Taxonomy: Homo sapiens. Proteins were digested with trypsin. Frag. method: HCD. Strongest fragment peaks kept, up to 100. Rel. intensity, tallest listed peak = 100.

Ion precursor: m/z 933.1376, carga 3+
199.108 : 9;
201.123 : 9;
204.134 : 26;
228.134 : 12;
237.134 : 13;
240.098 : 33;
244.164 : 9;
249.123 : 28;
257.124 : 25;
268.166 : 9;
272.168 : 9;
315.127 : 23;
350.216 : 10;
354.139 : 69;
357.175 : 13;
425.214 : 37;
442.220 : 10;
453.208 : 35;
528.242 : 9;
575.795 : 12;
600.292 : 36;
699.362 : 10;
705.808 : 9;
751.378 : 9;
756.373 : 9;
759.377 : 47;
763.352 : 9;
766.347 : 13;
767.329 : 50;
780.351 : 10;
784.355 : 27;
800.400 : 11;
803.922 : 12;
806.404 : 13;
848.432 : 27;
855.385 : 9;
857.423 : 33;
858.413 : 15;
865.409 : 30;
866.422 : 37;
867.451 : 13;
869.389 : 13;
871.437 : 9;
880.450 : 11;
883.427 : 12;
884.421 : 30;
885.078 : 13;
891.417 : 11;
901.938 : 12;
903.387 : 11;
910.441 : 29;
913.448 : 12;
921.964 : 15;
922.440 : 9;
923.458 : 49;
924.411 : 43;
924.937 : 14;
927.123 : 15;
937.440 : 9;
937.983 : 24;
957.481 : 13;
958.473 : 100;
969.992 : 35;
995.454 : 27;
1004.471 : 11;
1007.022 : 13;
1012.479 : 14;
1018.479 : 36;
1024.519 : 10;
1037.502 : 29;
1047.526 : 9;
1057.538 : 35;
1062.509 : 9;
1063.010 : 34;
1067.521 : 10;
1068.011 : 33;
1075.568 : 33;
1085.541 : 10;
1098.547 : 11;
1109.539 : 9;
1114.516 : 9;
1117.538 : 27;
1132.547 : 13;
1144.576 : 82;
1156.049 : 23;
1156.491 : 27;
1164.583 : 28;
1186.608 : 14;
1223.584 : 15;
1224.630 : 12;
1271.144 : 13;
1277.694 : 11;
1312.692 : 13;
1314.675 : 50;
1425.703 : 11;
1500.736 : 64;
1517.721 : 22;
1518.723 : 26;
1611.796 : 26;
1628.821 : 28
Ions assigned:
- 204.134: y2 +GK
- 600.292: y5 +C[Carbamidomethyl]HV
- 699.362: y6 +V
- 800.400: y7 +T
- 857.423: y8 +G
- 958.473: y9 +T
- 1057.538: y10 +V
- 1144.576: y11 +S
- 1314.675: y13 +GL
- 1500.736: y15 +GE
- 1628.821: y16 +Q
- 871.437: y17^2 +L
- 921.964: y18^2 +T
- 957.481: y19^2 +A
- 1007.022: y20^2 +V
- 257.124: b2 +QQ
- 784.355: b7
- 883.427: b8 +V
- 1425.703: y14-18
- 1611.796: y16-17
- 806.404: y16-17^2
- 913.448: y18-17^2
- 240.098: b2-17
- 354.139: b3-17
- 453.208: b4-17
- 766.347: b7-18
- 767.329: b7-17
- 865.409: b8-18
- 937.440: b9-17
- 1037.502: b10-18
- 927.123: prec-17^3
- 201.123: int. LS
- 237.134: int. HV
- 315.127: int. DQA
- 357.175: int. GEGL
Putative peptide: QQNVDQAVATLQGEGLSVTGTVC[Carbamidomethyl]HVGK selected as M+1 (probable)
Elemental formula: C116H194N36O42S
Monoisotopic mass: 2795.3872 Da
Bond coverage: 16 of 26
Stretches of unproven order: N3-A7, G13-E14, G15-L16, C23-V25, G26-K27